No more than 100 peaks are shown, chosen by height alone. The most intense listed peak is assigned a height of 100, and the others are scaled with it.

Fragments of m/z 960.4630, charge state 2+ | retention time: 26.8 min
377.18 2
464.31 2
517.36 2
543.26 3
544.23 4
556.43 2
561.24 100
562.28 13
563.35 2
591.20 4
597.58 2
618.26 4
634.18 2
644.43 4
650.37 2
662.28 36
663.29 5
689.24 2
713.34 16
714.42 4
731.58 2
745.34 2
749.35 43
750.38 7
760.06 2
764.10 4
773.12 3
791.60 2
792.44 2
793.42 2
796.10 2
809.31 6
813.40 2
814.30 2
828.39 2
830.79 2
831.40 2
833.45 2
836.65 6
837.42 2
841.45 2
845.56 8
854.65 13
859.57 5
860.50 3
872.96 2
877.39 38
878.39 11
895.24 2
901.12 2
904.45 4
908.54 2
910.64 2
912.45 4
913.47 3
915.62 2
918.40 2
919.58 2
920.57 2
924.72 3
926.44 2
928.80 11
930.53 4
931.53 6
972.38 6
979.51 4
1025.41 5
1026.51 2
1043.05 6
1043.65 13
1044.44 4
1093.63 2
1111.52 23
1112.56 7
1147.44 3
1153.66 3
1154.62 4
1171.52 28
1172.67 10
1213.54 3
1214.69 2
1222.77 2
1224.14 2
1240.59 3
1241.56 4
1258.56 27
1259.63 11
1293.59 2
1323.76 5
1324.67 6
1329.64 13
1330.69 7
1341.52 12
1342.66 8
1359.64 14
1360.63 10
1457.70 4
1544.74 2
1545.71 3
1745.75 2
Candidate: VIYSQAM(ox)YAQSTPSTTR - 0.99
Modifications: oxidation on M7
Precursor error: +1.0 ppm
Share of listed intensity explained: 70%
Cleavages seen: 12 of 16
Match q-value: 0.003
Observed mass: 1918.911 Da
Order not fixed by the main ion series: V1-I2, A6-M7, S11-T12
Explained peaks: 377.18 (y3), 464.31 (y4), 561.24 (y5), 749.35 (y7), 877.39 (y8), 1111.52 (y10), 1329.64 (y12), 1457.70 (y13), 1544.74 (y14), 854.65 (y15²⁺), 591.20 (b5), 809.31 (b7), 972.38 (b8), 1043.65 (b9), 1171.52 (b10), 1359.64 (b12), 1745.75 (b16), 543.26 (y5-H2O), 544.23 (y5-NH3), 930.53 (y9-H2O), 931.53 (y9-NH3), 1025.41 (b9-H2O), 1153.66 (b10-H2O), 1341.52 (b12-H2O), 662.28 (y6 or b6), 1258.56 (y11 or b11), 562.28 (y5 iso1), 750.38 (y7 iso1), 878.39 (y8 iso1), 1112.56 (y10 iso1), 1172.67 (b10 iso1), 1330.69 (y12 iso1), 1342.66 (b12-H2O iso1), 1360.63 (b12 iso1), 1545.71 (y14 iso1)

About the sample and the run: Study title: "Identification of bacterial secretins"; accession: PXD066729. Sample conditions: material: cell envelope. Digestion protease: trypsin. Note that the data were acquired on LTQ Orbitrap Elite with CID fragmentation. Fragment tolerance: 0.5 m/z.